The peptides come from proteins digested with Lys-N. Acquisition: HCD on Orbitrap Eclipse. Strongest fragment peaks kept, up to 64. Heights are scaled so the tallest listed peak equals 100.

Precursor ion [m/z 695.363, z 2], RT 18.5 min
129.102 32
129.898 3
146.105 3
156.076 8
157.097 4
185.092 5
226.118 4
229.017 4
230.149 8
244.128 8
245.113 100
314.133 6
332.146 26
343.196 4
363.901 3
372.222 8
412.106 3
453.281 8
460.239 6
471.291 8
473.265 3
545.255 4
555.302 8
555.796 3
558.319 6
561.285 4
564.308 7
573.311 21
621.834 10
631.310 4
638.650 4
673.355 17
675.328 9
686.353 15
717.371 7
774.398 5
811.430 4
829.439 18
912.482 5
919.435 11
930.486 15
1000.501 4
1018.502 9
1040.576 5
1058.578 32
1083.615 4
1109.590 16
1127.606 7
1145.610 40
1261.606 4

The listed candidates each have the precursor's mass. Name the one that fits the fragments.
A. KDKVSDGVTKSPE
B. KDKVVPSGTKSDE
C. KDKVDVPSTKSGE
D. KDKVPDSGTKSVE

Candidate A, KDKVSDGVTKSPE. Ion types: b and y; matched: 20 for A, 8 for B, 9 for C and 8 for D.

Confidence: 0.99
Assigned peaks: 129.102 [internal GV-CO], 157.097 [internal GV], 185.092 [internal SP], 226.118 [b2-H2O], 230.149 [internal TK], 244.128 [b2], 245.113 [y2], 314.133 [y3-H2O], 332.146 [y3], 343.196 [internal DKV], 372.222 [b3], 453.281 [b4-H2O], 460.239 [y4], 471.291 [b4], 558.319 [b5], 561.285 [y5], 564.308 [b11-H2O 2+], 573.311 [b11 2+], 621.834 [b12 2+], 631.310 [y12 2+], 673.355 [b6], 686.353 [prec-H2O 2+], 717.371 [y7], 811.430 [b8-H2O], 829.439 [b8], 912.482 [b9-H2O], 919.435 [y9], 930.486 [b9], 1000.501 [y10-H2O], 1018.502 [y10], 1040.576 [b10-H2O], 1058.578 [b10], 1127.606 [b11-H2O], 1145.610 [b11], 1261.606 [y12]